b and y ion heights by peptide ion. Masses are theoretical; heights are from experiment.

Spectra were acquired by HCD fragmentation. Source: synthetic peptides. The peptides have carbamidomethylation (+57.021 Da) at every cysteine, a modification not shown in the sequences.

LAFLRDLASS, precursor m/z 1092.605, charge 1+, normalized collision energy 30
1) 185.128;10 <b2>
2) 332.197;64 <b3>
3) 445.281;11 <b4>
4) 601.382;71 <b5>
5) 648.331;12 <y6>
6) 716.409;100 <b6>
7) 761.415;14 <y7>
8) 829.493;17 <b7>
9) 900.530;27 <b8>
10) 908.484;11 <y8>
11) 979.521;6 <y9>
12) 987.562;54 <b9>

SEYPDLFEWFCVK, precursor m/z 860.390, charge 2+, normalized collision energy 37
1) 147.113;15 <y1>
2) 217.082;100 <b2>
3) 246.181;15 <y2>
4) 380.145;6 <b3>
5) 406.212;61 <y3>
6) 553.280;54 <y4>
7) 670.821;3 <y10 2+>
8) 705.309;2 <b6>
9) 739.360;41 <y5>
10) 868.402;28 <y6>
11) 1015.471;28 <y7>
12) 1128.555;15 <y8>
13) 1243.582;15 <y9>
14) 1340.634;16 <y10>

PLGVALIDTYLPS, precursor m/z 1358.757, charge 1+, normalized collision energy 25
1) 367.234;18 <b4>
2) 438.271;23 <b5>
3) 551.355;57 <b6>
4) 664.439;83 <b7>
5) 779.466;39 <b8>
6) 808.409;16 <y7>
7) 880.514;25 <b9>
8) 1043.577;49 <b10>
9) 1156.661;100 <b11>

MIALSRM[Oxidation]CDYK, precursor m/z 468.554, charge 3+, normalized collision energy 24
1) 147.113;3 <y1>
2) 245.132;10 <b2>
3) 310.176;19 <y2>
4) 316.169;2 <b3>
5) 488.205;3 <y7 2+>
6) 544.747;7 <y8 2+>
7) 580.265;100 <y9 2+>
8) 636.807;33 <y10 2+>

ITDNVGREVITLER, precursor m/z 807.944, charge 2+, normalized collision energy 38
1) 175.119;90 <y1>
2) 215.139;25 <b2>
3) 304.162;8 <y2>
4) 330.166;7 <b3>
5) 417.246;6 <y3>
6) 443.225;5 <b8 2+>
7) 444.209;12 <b4>
8) 492.759;3 <b9 2+>
9) 508.298;3 <y8 2+>
10) 518.293;16 <y4>
11) 536.809;4 <y9 2+>
12) 543.277;7 <b5>
13) 586.343;7 <y10 2+>
14) 599.825;2 <b11 2+>
15) 631.377;15 <y5>
16) 643.365;100 <y11 2+>
17) 656.367;2 <b12 2+>
18) 700.878;6 <y12 2+>
19) 730.446;18 <y6>
20) 751.402;7 <y13 2+>
21) 756.400;6 <b7>
22) 859.488;23 <y7>
23) 885.442;11 <b8>
24) 984.511;17 <b9>
25) 1072.611;1 <y9>
26) 1097.595;12 <b10>
27) 1171.679;3 <y10>
28) 1198.643;10 <b11>
29) 1311.727;5 <b12>
30) 1440.769;19 <b13>

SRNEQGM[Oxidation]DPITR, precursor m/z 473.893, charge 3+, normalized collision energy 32
1) 175.119;5 <y1>
2) 243.655;21 <y4 2+>
3) 244.117;2 <b4 2+>
4) 276.167;10 <y2>
5) 301.169;2 <y5 2+>
6) 308.146;1 <b5 2+>
7) 336.657;4 <b6 2+>
8) 358.183;4 <b3>
9) 389.251;13 <y3>
10) 486.303;100 <y4>
11) 487.226;15 <b4>
12) 601.330;25 <y5>
13) 615.284;18 <b5>
14) 672.306;26 <b6>
15) 748.366;4 <y6>
16) 805.387;6 <y7>
17) 819.341;3 <b7>
18) 934.368;5 <b8>

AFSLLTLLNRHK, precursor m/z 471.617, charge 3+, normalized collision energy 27
1) 147.113;2 <y1>
2) 219.113;12 <b2>
3) 306.145;2 <b3>
4) 390.746;1 <y6 2+>
5) 441.269;8 <y7 2+>
6) 497.811;17 <y8 2+>
7) 554.353;11 <y9 2+>
8) 597.870;100 <y10 2+>
9) 667.400;6 <y5>
10) 671.404;12 <y11 2+>
11) 780.484;3 <y6>
12) 881.532;7 <y7>
13) 994.616;2 <y8>

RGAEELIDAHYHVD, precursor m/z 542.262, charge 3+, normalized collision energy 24
1) 134.045;11 <y1>
2) 233.113;25 <y2>
3) 272.130;2 <b5 2+>
4) 328.672;4 <b6 2+>
5) 335.651;9 <y5 2+>
6) 370.172;6 <y3>
7) 371.169;26 <y6 2+>
8) 385.214;5 <b7 2+>
9) 414.210;6 <b4>
10) 428.683;15 <y7 2+>
11) 442.727;4 <b8 2+>
12) 485.225;10 <y8 2+>
13) 533.235;18 <y4>
14) 543.252;39 <b5>
15) 546.775;17 <b10 2+>
16) 628.307;17 <b11 2+>
17) 656.336;62 <b6>
18) 670.294;13 <y5>
19) 696.836;100 <b12 2+>
20) 741.331;7 <y6>
21) 769.420;10 <b7>
22) 856.358;32 <y7>
23) 884.447;18 <b8>
24) 955.484;7 <b9>
25) 969.442;6 <y8>

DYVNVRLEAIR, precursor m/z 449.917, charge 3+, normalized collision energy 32
1) 175.119;10 <y1>
2) 279.098;8 <b2>
3) 359.240;5 <y3>
4) 379.238;3 <y6 2+>
5) 428.772;8 <y7 2+>
6) 485.793;49 <y8 2+>
7) 488.283;3 <y4>
8) 535.327;100 <y9 2+>
9) 601.367;5 <y5>
10) 616.859;3 <y10 2+>

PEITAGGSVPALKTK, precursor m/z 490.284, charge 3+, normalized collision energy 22
1) 227.103;8 <b2>
2) 329.218;98 <y6 2+>
3) 340.187;4 <b3>
4) 376.255;1 <y3>
5) 378.753;4 <y7 2+>
6) 441.234;2 <b4>
7) 479.290;3 <y10 2+>
8) 489.340;3 <y4>
9) 512.271;3 <b5>
10) 514.809;3 <y11 2+>
11) 560.377;4 <y5>
12) 565.332;7 <y12 2+>
13) 569.293;1 <b6>
14) 621.874;15 <y13 2+>
15) 626.314;5 <b7>
16) 657.429;100 <y6>
17) 686.396;6 <y14 2+>
18) 713.346;30 <b8>
19) 756.498;1 <y7>
20) 812.415;6 <b9>